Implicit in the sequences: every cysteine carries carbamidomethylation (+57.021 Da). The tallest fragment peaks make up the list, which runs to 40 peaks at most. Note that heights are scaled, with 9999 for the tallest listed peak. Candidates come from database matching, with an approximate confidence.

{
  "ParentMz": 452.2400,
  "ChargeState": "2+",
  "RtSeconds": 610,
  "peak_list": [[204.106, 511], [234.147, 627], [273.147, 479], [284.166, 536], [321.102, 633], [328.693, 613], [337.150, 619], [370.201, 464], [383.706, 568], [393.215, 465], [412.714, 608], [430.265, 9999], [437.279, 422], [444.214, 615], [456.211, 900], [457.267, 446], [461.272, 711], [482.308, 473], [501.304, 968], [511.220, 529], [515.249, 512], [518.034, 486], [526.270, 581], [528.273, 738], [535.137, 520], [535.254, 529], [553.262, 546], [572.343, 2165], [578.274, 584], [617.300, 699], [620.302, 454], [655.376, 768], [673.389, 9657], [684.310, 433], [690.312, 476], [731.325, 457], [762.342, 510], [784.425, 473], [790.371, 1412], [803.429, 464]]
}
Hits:
#1 TETAAPVSK (almost certain, 99%)
Share of listed intensity explained: 60% | Observed mass: 902.465 Da | Residues whose order the peaks leave open: T1-E2, P6-V7, S8-K9
Ions assigned:
| m/z | ion |
|---|---|
| 234.147 | y2 |
| 430.265 | y4 |
| 456.211 | b5-18 |
| 501.304 | y5 |
| 553.262 | b6-18 |
| 572.343 | y6 |
| 655.376 | y7-18 |
| 673.389 | y7 |
| 784.425 | y8-18 |

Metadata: Origin (species): Flavobacterium johnsoniae. Digestion: trypsin. Run on timsTOF Pro.